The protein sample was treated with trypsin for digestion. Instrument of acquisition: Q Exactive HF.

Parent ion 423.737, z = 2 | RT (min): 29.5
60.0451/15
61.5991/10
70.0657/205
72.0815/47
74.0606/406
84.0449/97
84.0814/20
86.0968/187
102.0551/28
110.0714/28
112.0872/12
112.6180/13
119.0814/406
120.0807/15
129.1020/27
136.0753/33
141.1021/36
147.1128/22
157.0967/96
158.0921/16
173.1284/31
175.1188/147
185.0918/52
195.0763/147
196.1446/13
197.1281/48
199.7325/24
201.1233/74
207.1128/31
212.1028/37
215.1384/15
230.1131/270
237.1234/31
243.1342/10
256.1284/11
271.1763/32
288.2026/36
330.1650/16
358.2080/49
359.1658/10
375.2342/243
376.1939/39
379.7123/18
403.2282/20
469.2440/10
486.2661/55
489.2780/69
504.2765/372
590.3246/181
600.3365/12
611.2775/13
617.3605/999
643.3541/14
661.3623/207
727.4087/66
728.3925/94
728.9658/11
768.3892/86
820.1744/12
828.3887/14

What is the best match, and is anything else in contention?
{"TQLESLR": 0.99}

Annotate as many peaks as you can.
60.0451 imm(S) | 74.0606 a1 | 84.0449 imm(E-18) | 86.0968 imm(L/I) | 102.0551 imm(E) | 112.0872 imm(R-17) | 158.0921 y1-17 | 173.1284 internal-SL-28 | 175.1188 y1 | 201.1233 internal-SL | 212.1028 b2-18 | 215.1384 internal-LE-28 | 230.1131 b2 | 243.1342 internal-LE | 271.1763 y2-17 | 288.2026 y2 | 330.1650 internal-LES | 358.2080 y3-17 | 375.2342 y3 | 486.2661 y4-18 | 504.2765 y4 | 600.3365 y5-17 | 617.3605 y5 | 727.4087 y6-18 | 728.3925 y6-17

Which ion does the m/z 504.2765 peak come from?
The peak at m/z 504.2765 comes from y4, that is, the last 4 residues (ESLR), charge 1+.

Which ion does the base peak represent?
Peak m/z 617.3605 -> y5: the last 5 residues (LESLR), charge 1+.